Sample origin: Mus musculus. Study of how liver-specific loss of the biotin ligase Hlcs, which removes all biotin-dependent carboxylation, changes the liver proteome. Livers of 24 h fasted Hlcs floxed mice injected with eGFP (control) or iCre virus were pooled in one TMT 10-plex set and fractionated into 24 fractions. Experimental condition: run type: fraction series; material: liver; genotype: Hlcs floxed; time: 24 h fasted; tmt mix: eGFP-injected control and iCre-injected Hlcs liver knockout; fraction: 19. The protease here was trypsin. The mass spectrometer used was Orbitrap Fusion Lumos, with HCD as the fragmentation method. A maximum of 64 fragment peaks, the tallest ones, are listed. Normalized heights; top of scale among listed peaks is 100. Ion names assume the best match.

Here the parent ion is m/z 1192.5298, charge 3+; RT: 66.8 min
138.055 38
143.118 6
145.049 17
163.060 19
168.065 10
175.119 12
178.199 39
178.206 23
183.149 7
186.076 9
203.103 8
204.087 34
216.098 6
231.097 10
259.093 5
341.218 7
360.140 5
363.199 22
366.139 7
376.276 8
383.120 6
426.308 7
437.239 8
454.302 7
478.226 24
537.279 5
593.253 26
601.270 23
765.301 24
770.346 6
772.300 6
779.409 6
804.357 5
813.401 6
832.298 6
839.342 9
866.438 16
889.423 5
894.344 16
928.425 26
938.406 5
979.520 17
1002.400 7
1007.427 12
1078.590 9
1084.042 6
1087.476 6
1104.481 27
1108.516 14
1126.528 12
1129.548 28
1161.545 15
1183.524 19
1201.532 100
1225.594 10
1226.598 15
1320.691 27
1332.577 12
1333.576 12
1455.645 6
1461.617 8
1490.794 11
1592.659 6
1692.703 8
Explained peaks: y1 +R at 175.119, y3 +TS at 363.199, y4 +D at 478.226, y5 +D at 593.253, y7 +GD at 765.301, y8 +E at 894.344, y9 +L at 1007.427, y10 +P at 1104.481, y11 +P at 1201.532, y11^2 at 601.270, y12 +M at 1332.577, y13 +E at 1461.617, b4 at 341.218, b5 +I at 454.302, b8 +DED at 813.401, b9 +D at 928.425, b11 +PT at 1126.528, b12 +V at 1225.594, b14 +DD at 1455.645, y11-H2O at 1183.524, b11-H2O at 1108.516, a2 at 143.118, a5 at 426.308, internal TE-CO at 203.103, internal TE at 231.097, internal EE at 259.093, internal TEE at 360.140, internal PPLE at 437.239, b12 M+1 at 1226.598, y12 M+1 at 1333.576
Likeliest peptide: LGLGIDEDDPTVDDTSAAVTEEMPPLEGDDDTSR [very high, 99%]
Theoretical neutral mass: 3574.5628 Da
Share of listed intensity explained: 53%
Backbone bonds with an ion: 18 of 33
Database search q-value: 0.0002
Order not shown by the fragments: L1-G4, D6-D8, P10-T11, T15-E21, G28-D29, T32-S33